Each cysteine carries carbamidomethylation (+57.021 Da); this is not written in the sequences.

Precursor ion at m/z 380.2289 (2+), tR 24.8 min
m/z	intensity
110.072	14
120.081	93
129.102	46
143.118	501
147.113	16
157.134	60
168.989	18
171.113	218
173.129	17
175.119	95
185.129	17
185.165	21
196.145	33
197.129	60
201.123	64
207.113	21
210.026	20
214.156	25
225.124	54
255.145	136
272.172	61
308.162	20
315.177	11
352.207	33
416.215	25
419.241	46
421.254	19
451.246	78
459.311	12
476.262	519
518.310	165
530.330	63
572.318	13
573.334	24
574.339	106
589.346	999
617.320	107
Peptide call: AVLGFPR
ID confidence: 99%
Modifications: none | Calculated mass: 758.4439 Da | Precursor error: -0.9 ppm | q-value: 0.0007 | Source protein: Universal stress domain containing protein (ACA1_210670, L8GPP6) | Organism: Acanthamoeba castellanii | Neutral mass: 758.443 Da | Residues the ladder does not order: A1-V2
Labelled peaks:
y5	589.346
y4	476.262
a2	143.118
b2	171.113
y2-NH3	255.145
y1	175.119
Imm-F	120.081
y2	272.172
y3	419.241
y5-NH3	572.318

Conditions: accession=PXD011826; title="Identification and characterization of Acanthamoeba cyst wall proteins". Sample organism: Acanthamoeba castellanii str. Neff. Recorded for this sample: strain: Neff; material: purified mature cyst walls. Digestion protease: trypsin.